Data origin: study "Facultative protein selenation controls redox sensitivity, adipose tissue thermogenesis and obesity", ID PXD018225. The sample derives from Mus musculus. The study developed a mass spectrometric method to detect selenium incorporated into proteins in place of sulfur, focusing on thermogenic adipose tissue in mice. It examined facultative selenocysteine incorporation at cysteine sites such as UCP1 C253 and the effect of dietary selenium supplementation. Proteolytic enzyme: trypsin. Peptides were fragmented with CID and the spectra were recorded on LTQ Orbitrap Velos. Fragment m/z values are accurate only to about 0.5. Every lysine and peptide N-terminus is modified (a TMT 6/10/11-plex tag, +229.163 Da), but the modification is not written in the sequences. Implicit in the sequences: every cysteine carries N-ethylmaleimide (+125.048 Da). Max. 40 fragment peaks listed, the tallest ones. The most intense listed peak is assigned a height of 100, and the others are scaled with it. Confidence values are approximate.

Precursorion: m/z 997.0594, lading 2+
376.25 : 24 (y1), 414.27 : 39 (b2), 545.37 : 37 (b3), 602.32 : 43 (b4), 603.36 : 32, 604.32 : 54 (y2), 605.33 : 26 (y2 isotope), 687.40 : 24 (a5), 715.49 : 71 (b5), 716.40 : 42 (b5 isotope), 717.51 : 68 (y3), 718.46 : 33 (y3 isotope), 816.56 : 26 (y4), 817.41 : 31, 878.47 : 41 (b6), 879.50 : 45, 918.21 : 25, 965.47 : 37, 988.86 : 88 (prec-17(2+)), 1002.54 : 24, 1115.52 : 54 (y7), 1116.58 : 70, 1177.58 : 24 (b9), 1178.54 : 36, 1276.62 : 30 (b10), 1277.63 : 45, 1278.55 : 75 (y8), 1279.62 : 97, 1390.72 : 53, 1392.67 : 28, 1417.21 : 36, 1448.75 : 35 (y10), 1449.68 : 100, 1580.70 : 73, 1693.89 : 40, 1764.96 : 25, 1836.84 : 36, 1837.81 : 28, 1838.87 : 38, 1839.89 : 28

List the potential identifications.
- ALMGLYNGQVLCK (prob. 0.99)